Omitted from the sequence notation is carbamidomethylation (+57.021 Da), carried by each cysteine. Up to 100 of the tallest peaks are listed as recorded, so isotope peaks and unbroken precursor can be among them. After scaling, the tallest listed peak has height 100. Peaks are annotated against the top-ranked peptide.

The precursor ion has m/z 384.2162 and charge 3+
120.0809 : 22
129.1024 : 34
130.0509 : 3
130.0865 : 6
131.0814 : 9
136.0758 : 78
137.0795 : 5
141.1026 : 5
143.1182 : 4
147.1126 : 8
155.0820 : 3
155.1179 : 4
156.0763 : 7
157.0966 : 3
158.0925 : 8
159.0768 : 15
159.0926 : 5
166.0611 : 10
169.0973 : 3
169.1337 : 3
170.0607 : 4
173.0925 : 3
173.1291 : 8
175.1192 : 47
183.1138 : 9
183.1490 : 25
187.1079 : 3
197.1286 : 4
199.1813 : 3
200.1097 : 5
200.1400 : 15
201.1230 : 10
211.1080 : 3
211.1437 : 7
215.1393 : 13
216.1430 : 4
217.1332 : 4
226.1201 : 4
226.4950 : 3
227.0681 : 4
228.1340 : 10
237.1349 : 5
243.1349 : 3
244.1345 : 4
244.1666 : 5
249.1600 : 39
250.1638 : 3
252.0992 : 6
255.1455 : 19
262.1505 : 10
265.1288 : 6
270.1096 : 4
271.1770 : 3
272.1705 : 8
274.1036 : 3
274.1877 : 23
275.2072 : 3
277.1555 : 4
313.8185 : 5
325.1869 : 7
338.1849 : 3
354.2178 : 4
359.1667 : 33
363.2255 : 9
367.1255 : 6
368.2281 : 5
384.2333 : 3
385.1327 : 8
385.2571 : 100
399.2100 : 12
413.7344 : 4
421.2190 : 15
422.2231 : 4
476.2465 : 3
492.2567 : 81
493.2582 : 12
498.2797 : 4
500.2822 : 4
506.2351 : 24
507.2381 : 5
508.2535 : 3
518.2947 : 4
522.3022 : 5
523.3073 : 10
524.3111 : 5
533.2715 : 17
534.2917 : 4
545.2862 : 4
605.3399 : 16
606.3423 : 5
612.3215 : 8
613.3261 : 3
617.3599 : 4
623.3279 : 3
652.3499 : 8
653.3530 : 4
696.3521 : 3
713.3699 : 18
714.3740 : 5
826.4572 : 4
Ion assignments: y1+ (175.1192); y2+ (262.1505); y3+ (399.2100); y3++ (200.1097); y4+ (498.2797); y5+ (612.3215); y6+ (713.3699); y7+ (826.4572); y7++ (413.7344); b2+ (211.1437); b3+ (325.1869); y1-NH3+ (158.0925); y6-NH3+ (696.3521); y9-H2O++ (518.2947); a2+ (183.1490); y5+ isotope (613.3261); y6+ isotope (714.3740)
Putative peptide: PLNLTNVHSR
ID confidence: near certain, 99%
Theoretical neutral mass: 1149.6255 Da | Explained intensity: 16% | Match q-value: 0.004 | Measured neutral mass: 1149.627 Da | Stretches of unproven order: P1-L2

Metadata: Species sampled: Sporothrix sp. Proteins were proteolysed with trypsin. The mass spectrometer used was Orbitrap Exploris 480, with HCD as the fragmentation method.